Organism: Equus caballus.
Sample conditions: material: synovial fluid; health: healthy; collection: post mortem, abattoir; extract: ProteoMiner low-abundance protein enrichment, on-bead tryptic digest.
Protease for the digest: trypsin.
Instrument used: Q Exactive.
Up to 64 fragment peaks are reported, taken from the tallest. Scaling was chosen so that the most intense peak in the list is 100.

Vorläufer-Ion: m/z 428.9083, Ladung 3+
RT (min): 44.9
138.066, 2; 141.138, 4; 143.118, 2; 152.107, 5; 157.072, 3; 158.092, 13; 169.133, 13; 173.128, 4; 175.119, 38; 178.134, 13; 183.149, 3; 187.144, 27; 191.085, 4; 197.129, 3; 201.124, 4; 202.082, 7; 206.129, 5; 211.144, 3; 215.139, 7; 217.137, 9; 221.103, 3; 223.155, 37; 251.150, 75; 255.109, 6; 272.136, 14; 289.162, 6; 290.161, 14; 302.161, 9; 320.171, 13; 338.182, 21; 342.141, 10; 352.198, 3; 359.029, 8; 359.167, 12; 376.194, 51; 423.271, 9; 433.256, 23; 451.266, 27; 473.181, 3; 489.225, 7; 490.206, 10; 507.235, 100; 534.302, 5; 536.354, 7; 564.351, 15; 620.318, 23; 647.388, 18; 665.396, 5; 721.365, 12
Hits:
1. HLSLLTIMSNR: 0.99
Modifications: none
Error: +0.8 ppm
Intensity explained: 82%
Backbone bonds with an ion: 9 of 10
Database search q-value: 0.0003
Source protein: Vitamin D-binding protein (GC, F6T0P6)
Position in protein: 222-232
Order not shown by the fragments: H1-L2
Explained peaks: 158.09: y1-NH3; 173.13: internal LS-CO; 175.12: y1; 187.14: internal LT-CO; 197.13: internal LT-H2O; 201.12: internal LS; 202.08: internal SN; 215.14: internal LT; 223.16: a2; 251.15: b2; 272.14: y2-NH3; 289.16: y2; 320.17: b3-H2O; 338.18: b3; 359.17: y3-NH3; 376.19: y3; 423.27: a4; 433.26: b4-H2O; 451.27: b4; 489.23: y4-H2O; 490.21: y4-NH3; 507.24: y4; 536.35: a5; 564.35: b5; 620.32: y5; 647.39: b6-H2O; 665.40: b6; 721.37: y6